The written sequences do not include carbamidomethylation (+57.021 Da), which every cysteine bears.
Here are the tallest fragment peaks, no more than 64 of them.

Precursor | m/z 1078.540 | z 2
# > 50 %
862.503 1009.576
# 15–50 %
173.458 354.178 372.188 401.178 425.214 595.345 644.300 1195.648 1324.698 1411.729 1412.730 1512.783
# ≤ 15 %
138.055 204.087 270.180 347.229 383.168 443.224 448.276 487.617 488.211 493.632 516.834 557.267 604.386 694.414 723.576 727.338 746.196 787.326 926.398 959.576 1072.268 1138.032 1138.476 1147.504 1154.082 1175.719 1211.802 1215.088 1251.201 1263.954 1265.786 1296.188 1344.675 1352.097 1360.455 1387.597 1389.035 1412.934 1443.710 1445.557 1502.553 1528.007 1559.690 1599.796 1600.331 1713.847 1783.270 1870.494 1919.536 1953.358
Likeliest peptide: [+43.0058]-INTANSTSEWFPAVFTTVK
ID confidence: 0.85
Other contenders: something unlisted, probability 0.15
PTMs: carbamylation on the N-terminus
Monoisotopic mass: 2155.0586 Da
Bond coverage: 13 of 18
Protein match: Conserved domain protein (cbdbA1368, A0A916NZY3)
Location: 945-963
Taxon: Dehalococcoides mccartyi
Neutral mass: 2155.065 Da
Order taken from the database: I1-T3, P12-A13, T17-K19
Peaks accounted for:
| m/z | ion |
|---|---|
| 347.229 | y3 |
| 448.276 | y4 |
| 595.345 | y5 |
| 694.414 | y6 |
| 862.503 | y8 |
| 1009.576 | y9 |
| 1195.648 | y10 |
| 1324.698 | y11 |
| 1411.729 | y12 |
| 1512.783 | y13 |
| 1599.796 | y14 |
| 1713.847 | y15 |
| 372.188 | b3 |
| 443.224 | b4 |
| 557.267 | b5 |
| 644.300 | b6 |
| 1147.504 | b10 |
| 354.178 | b3-18 |
| 425.214 | b4-18 |
| 727.338 | b7-18 |
| 401.178 | int NTAN |
| 1412.730 | y12 isotope |

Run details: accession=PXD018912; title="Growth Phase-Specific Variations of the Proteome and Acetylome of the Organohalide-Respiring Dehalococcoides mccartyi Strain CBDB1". The material is from Dehalococcoides mccartyi CBDB1. The study examines how the proteome and the lysine acetylome of the organohalide-respiring bacterium Dehalococcoides mccartyi strain CBDB1 change across growth phases when it grows on 1,2,3-trichlorobenzene. Triplicate cultures were harvested in exponential and stationary phase. A second experiment also covered the inoculum and a control culture without electron acceptor, alongside transcript quantification of reductive dehalogenase genes. Urea lysis with freeze/thaw and sonication, DTT/IAA, trypsin digestion, C18 desalting; acetyl-lysine peptides enriched with PTMScan antibody beads; nanoLC C18 100 min gradient, Orbitrap Fusion or Q Exactive HF, HCD data-dependent acquisition. Conditions of this sample: strain: CBDB1; material: cells; medium: carbonate-buffered synthetic medium with acetate, hydrogen and 1,2,3-trichlorobenzene. Proteolytic enzyme: trypsin.